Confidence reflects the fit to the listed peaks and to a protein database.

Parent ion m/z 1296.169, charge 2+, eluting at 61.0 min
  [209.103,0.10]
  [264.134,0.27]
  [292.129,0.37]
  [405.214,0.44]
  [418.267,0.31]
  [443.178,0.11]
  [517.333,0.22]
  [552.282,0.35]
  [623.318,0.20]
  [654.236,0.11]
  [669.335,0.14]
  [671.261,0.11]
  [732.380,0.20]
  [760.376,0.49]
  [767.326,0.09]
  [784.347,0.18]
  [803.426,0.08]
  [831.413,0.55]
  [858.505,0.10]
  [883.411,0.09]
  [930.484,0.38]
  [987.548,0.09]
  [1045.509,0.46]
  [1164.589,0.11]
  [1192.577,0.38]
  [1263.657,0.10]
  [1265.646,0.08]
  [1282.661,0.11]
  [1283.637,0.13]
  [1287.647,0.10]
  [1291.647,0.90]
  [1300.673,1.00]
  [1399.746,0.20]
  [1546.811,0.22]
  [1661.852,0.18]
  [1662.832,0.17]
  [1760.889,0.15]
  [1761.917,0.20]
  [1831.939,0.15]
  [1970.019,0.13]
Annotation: 418.27 y4, 517.33 y5 +V, 858.51 y8 +NNL, 987.55 y9 +E, 1300.67 y12 +PSE, 1399.75 y13 +V, 1546.81 y14 +F, 1661.85 y15 +D, 1760.89 y16 +V, 1831.94 y17 +A, 292.13 b2 +(cam)-AY, 405.21 b3 +L, 552.28 b4 +F, 623.32 b5 +A, 760.38 b6 +H, 831.41 b7 +A, 930.48 b8 +V, 1045.51 b9 +D, 1192.58 b10 +F, 1291.65 b11 +V, 1282.66 y12-H2O, 1283.64 y12-NH3, 264.13 a2, 732.38 a6, 1164.59 a10, 1263.66 a11, 1287.65 parent-NH3++, 209.10 internal AH, 443.18 internal PSEE, 671.26 internal PSEENN
Candidates, best first:
1. (cam)-AYLFAHAVDFVPSEENNLVGTLK: 75%
Measured neutral mass: 2590.323 Da

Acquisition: Organism: Homo sapiens. Experimental condition: strain: HEK293T; material: cells; treatment: paclitaxel (mitotic arrest); time: mitosis; medium: DMEM with 10% fetal bovine serum; extract: anti-FLAG immunoprecipitation, in-gel digest. Digestion was done with trypsin. The mass spectrometer used was Q Exactive HF, with HCD as the fragmentation method.